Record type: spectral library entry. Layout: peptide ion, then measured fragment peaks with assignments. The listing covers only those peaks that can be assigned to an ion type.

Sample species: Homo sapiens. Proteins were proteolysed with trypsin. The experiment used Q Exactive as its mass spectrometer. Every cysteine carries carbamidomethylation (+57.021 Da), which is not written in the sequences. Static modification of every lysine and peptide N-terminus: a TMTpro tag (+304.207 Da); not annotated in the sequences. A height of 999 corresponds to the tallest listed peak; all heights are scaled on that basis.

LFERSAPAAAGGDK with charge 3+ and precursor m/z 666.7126
418.2972	227	b(1)
451.3192	999	y(1)
565.3647	101	b(2)
623.3681	133	y(3)
680.3898	405	y(4)
751.4260	360	y(5)
990.5529	705	y(8)
1176.6595	416	b(8)
Posterior probability: 99%

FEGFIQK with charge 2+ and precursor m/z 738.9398
305.2156	485	intact tag
424.2899	362	a(1)
452.2803	665	b(1)
581.3247	465	b(2)
638.3471	311	b(3)
785.4146	678	b(4)
898.4996	999	b(5)
Posterior probability: 98%

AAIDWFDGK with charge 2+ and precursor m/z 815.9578
348.2537	151	a(1)
376.2514	424	b(1)
447.2882	302	b(2)
451.3193	823	y(1)
508.3412	771	y(2)
560.3712	468	b(3)
623.3679	248	y(3)
675.3987	999	b(4)
770.4328	192	y(4)
861.4794	197	b(5)
956.5140	911	y(5)
1071.5417	339	y(6)
1123.5728	972	b(7)
Posterior probability: 99%

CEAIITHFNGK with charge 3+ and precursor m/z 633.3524
305.2139	169	intact tag
451.3190	722	y(1)
508.3395	311	y(2)
594.2875	121	b(2)
622.3831	993	y(3)
665.3234	604	b(3)
750.4106	110	a(4)
769.4509	868	y(4)
778.4087	999	b(4)
891.4923	659	b(5)
906.5093	190	y(5)
974.5283	373	b(6)-H2O
992.5388	853	b(6)
Posterior probability: 99%

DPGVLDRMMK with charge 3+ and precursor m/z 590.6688
305.2133	72	intact tag
420.2404	999	b(1)
435.2545	28	y(4)++
451.3179	185	y(1)
574.3149	60	b(3)
582.3596	63	y(2)
638.3607	24	int(PGVLDR)
673.3832	101	b(4)
675.8802	531	y(9)++
713.4004	96	y(3)
901.4935	80	b(6)
Posterior probability: 99%